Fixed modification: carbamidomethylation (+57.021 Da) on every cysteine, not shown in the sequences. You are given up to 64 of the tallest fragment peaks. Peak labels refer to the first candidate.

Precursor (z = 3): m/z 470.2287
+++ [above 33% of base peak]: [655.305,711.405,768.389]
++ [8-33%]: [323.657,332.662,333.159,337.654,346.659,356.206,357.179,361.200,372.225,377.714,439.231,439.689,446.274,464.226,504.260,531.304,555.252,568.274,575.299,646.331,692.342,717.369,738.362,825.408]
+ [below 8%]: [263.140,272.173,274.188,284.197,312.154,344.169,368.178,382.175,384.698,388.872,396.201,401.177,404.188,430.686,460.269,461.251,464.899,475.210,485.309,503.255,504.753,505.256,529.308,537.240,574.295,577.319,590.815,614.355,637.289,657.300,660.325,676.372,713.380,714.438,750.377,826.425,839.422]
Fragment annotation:
361.200: y2 +WR
460.269: y3 +V
531.304: y4 +A
646.331: y5 +D
717.369: y6 +A
504.753: y9^2 +PGH
388.872: y10^3 +R
401.177: b3 +EDR
555.252: b5 +PG
346.659: b6^2 +H
382.175: b7^2 +A
439.689: b8^2 +D
475.210: b9^2 +A
344.169: y2-NH3
574.295: y10-NH3^2
537.240: b5-H2O
337.654: b6-H2O^2
430.686: b8-H2O^2
464.226: parent-H2O^3
357.179: int ADAV
Peptide: EDRPGHADAVWR [confident]
Molecular formula: C60H89N21O19
Bonds covered: 8 of 11
Neutral mass: 1407.664 Da
Peptide ends: one end was not made by the enzyme
Residues whose order the peaks leave open: E1-D2, P4-G5, W11-R12

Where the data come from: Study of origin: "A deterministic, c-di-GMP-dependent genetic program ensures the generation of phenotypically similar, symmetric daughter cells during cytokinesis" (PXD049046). Species: Myxococcus xanthus. Recorded for this sample: material: cells; treatment: biotin 100 µM and cephalexin 35 µg/ml; time: 4 h; medium: 1% CTT liquid medium; extract: streptavidin enrichment of biotinylated proteins, on-bead tryptic digest. Protease used: trypsin. Which instrument and fragmentation? Orbitrap Exploris 480 and HCD.